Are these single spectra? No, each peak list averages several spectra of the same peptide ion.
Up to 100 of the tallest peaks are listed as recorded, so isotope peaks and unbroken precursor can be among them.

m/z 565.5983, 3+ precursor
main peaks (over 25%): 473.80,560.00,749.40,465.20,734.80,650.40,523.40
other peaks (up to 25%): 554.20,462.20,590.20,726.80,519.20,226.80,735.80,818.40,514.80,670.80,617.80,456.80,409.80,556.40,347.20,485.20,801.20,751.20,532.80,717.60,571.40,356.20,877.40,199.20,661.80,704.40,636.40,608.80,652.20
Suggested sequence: IIEYMVQNNQDDGR
Estimated probability: 0.99
Next best: -
Formula: C70H111N21O26S
Share of listed intensity explained: 68%
Bonds covered: 10 of 13
Assigned peaks: y3 = 347.20, y4 = 462.20, y5 = 590.20, y6 = 704.40, y7 = 818.40, y7++ = 409.80, y8++ = 473.80, y9++ = 523.40, y12++ = 734.80, b3 = 356.20, b4 = 519.20, b5 = 650.40, b6 = 749.40, b7 = 877.40, b10++ = 617.80, a2 = 199.20, precursor-H2O+++ = 560.00

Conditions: Organism(s): Danio rerio. The data were collected using CID fragmentation. MS2 resolution: low (0.5 m/z tolerance).